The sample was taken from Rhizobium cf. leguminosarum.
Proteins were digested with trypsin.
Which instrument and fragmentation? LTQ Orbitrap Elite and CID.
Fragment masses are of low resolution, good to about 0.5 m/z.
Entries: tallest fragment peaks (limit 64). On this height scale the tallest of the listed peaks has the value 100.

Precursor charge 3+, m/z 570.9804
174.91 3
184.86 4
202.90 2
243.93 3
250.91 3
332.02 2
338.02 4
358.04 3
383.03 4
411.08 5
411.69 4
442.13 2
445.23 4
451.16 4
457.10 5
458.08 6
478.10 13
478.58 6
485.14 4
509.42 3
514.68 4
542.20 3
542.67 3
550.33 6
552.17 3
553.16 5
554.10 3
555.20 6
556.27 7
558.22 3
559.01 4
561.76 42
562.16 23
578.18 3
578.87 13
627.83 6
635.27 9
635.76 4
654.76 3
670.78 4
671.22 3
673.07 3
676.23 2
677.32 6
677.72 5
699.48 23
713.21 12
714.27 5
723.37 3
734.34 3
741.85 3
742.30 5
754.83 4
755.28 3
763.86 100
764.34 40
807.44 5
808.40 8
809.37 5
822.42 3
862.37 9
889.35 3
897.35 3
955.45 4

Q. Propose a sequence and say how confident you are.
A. AIEGALGALGFSGVGHVR [secure]

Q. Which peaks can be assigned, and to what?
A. {"763.86": "y16²⁺", "699.48": "y15²⁺", "578.87": "y12²⁺", "635.27": "y13²⁺", "555.20": "b6", "442.13": "b5"}

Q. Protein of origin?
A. Phosphoribosylformylglycinamidine synthase subunit PurS (purS, A0A154IBA1, Rhizobium leguminosarum), residues 21 to 38; it is shared, with other genes numbering 1.

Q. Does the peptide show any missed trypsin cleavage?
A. Count: 0.